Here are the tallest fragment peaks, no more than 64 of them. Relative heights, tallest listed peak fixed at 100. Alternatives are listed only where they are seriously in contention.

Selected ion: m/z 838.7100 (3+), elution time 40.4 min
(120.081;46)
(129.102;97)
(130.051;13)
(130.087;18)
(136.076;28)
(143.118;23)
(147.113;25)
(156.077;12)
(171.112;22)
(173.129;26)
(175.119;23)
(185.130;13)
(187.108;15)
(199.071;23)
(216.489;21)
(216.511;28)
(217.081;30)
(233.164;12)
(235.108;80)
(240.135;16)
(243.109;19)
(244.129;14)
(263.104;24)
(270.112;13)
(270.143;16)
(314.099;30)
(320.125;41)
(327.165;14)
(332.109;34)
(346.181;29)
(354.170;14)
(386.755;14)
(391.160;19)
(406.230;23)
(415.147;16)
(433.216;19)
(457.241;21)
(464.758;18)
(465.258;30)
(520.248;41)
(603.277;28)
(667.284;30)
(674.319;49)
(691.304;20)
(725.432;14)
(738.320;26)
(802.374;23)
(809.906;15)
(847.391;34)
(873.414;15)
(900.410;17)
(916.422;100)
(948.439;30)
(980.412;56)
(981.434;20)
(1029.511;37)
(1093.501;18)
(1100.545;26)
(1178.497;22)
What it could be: {"DFGAKGDGVTDDTAAINQAM(+15.99)SSGNR": 0.99}
Formula: C100H160N32O42S; Share of listed intensity explained: 53%; Bonds covered: 15 of 24; Observed mass: 2513.108 Da
Peaks accounted for:
m/z 120.081: Imm-F
m/z 175.119: y1
m/z 235.108: a2
m/z 244.129: int TAA
m/z 263.104: b2
m/z 314.099: int TDD-18
m/z 320.125: b3
m/z 332.109: int TDD
m/z 346.181: y3
m/z 391.160: b4
m/z 433.216: y4
m/z 520.248: y5
m/z 667.284: y6
m/z 674.319: y7-64
m/z 691.304: b7
m/z 738.320: y7
m/z 847.391: b9
m/z 916.422: y9-64
m/z 948.439: b10
m/z 980.412: y9
m/z 1029.511: y10-64
m/z 1093.501: y10
m/z 1100.545: y11-64
m/z 1178.497: b12

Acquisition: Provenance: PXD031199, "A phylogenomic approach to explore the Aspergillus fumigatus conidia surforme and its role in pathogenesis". Recorded for this sample: material: conidial surface peptides (trypsin shaving); medium: potato dextrose agar. Protein digestion was performed with trypsin. Mass spectrometer used: Q Exactive HF.